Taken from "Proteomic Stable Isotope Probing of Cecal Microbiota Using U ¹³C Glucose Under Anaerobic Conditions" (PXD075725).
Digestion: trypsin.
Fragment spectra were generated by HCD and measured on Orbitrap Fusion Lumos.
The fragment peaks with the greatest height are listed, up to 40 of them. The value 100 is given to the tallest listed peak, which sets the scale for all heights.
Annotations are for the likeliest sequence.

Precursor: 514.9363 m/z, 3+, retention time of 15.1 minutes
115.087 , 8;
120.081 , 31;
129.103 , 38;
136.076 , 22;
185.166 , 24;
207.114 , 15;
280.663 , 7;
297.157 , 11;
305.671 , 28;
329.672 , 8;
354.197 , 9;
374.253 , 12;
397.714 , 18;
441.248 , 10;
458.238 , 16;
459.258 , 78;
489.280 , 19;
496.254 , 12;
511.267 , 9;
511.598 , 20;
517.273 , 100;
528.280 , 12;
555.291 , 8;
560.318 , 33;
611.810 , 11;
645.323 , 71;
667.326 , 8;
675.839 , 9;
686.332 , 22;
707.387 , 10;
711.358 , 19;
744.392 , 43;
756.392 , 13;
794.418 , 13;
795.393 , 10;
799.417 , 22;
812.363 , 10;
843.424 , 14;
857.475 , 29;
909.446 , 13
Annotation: 129.103 (y1-H2O); 441.248 (y5-H2O); 458.238 (b4); 459.258 (y5); 555.291 (b5); 645.323 (y7); 686.332 (b6); 744.392 (y8); 799.417 (b7); 857.475 (y9)
Proposed peptide: TKNNPMLVGEPGTGK
Match confidence: fairly confident
Mods: none | Elemental formula: C65H111N19O22S | Explained intensity: 39% | Backbone bonds with an ion: 6 of 14